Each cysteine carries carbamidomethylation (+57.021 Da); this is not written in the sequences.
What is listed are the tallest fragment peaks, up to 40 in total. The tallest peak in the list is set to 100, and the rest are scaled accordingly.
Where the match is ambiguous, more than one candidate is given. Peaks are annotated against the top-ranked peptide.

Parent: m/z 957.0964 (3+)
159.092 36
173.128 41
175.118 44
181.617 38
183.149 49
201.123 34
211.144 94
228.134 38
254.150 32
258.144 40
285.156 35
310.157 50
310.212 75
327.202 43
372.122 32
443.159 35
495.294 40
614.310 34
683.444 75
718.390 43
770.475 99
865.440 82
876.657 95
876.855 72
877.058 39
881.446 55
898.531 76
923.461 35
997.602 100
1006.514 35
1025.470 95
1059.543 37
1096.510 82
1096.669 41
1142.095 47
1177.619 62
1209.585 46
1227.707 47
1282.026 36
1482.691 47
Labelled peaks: 865.440 (y7) | 1025.470 (y8 +C) | 1096.510 (y9 +A) | 1209.585 (y10 +L) | 1482.691 (y13 +GSE) | 258.144 (y2-NH3) | 614.310 (y5-NH3)
Call: SSGSCQSFTFAQVGSELACSFNELQK
Match confidence: possible, 60%
Precursor neutral mass: 2868.267 Da

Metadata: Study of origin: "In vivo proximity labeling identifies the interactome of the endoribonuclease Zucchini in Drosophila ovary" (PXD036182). The sample was prepared from Drosophila melanogaster. Experimental condition: material: ovary; genotype: transgenic Zucchini-TurboID; treatment: bait: Zucchini-TurboID; extract: streptavidin-enriched biotinylated peptides. Cleavage enzyme: trypsin. Spectra from Orbitrap Eclipse, fragmentation method HCD.